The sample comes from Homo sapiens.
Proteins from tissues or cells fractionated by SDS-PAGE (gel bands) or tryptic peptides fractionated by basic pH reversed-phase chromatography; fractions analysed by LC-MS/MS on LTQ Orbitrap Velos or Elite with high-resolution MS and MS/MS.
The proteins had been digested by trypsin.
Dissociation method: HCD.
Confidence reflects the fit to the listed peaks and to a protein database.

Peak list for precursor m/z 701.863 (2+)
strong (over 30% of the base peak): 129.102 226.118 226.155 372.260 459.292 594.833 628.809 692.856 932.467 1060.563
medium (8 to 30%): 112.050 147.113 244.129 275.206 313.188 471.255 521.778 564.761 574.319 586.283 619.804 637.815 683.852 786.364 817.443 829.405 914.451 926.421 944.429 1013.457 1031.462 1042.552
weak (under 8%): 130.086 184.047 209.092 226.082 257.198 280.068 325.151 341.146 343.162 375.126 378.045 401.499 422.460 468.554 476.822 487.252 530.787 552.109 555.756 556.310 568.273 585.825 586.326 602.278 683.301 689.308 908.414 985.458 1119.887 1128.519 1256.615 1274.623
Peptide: (ac)-GDKKDDKDSPKK
Probability correct: 99%
PTMs: acetylation on the N-terminus
Molecular formula: C58H99N17O23
Theoretical neutral mass: 1401.7100 Da
Matched intensity: 82%
Bonds covered: 9 of 11
Neutral mass: 1401.711 Da
Order not shown by the fragments: G1-D2, D6-K7
Matched peaks:
- y1-H2O, 129.10
- b11 2+, 628.81
- y8, 932.47
- y9, 1060.56
- int. PK, 226.16
- y4, 459.29
- y3, 372.26
- y10 2+, 594.83
- parent-H2O 2+, 692.86
- b8, 944.43
- b9, 1031.46
- int. DK, 244.13
- y7, 817.44
- b4, 471.26
- y8-H2O, 914.45
- b5, 586.28
- b8-H2O, 926.42
- y2, 275.21
- y1, 147.11
- y9-H2O 2+, 521.78
- b9-H2O, 1013.46
- y5, 574.32
- b10 2+, 564.76
- y9-H2O, 1042.55
- b7, 829.41
- int. SPK, 313.19
- b11-H2O 2+, 619.80
- y2-H2O, 257.20
- y10-NH3 2+, 586.33
- b3, 343.16
- b5-H2O, 568.27
- y9 2+, 530.79
- y5-H2O, 556.31
- int. DKKD, 487.25
- b10, 1128.52
- b3-H2O, 325.15
- b11, 1256.62
- y1-NH3, 130.09
- y10-H2O 2+, 585.83
- b6-H2O, 683.30
- b10-H2O 2+, 555.76